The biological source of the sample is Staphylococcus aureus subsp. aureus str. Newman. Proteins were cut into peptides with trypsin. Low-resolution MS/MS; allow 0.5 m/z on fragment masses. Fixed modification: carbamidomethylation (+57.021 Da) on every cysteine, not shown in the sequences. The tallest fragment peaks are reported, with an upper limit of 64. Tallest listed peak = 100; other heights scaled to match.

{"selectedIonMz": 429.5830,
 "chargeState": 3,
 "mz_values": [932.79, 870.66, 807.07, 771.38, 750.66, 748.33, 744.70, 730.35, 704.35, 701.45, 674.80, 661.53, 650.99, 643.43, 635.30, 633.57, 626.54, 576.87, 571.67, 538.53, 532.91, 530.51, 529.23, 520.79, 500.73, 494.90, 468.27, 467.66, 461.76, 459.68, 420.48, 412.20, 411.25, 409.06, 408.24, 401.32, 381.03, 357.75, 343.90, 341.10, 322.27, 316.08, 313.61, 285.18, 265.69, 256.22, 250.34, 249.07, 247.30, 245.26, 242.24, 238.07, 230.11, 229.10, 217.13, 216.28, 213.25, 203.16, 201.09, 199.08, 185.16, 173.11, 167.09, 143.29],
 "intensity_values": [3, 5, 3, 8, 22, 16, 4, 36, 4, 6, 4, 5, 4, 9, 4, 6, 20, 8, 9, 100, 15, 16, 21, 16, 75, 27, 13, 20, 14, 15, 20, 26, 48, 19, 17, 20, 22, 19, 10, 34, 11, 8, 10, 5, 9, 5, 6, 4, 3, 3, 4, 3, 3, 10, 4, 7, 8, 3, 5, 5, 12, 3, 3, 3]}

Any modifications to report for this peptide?
Affirmative: a heavy SILAC label on R12.

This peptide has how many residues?
The peptide is 12 residues long.

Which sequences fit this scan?
LDAVVYSLGLAR[Label:13C(6)15N(4)] [secure]

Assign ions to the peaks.
167.09 = y1-H2O, 185.16 = y1, 201.09 = a2, 229.10 = b2, 256.22 = y2, 313.61 = y6^2, 322.27 = b6-H2O^2, 408.24 = y4-H2O, 459.68 = b9^2, 626.54 = y6, 643.43 = b6-H2O, 661.53 = b6, 730.35 = b7-H2O, 748.33 = b7

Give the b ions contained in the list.
b2, b6, b7 and b9.

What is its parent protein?
Small ribosomal subunit protein uS4 (rpsD, A6QHQ3), residues 94 to 105.

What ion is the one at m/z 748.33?
The identity of the m/z 748.33 peak is b7: the first 7 residues (LDAVVYS), charge 1+.

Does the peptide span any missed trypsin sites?
Missed cleavages: none.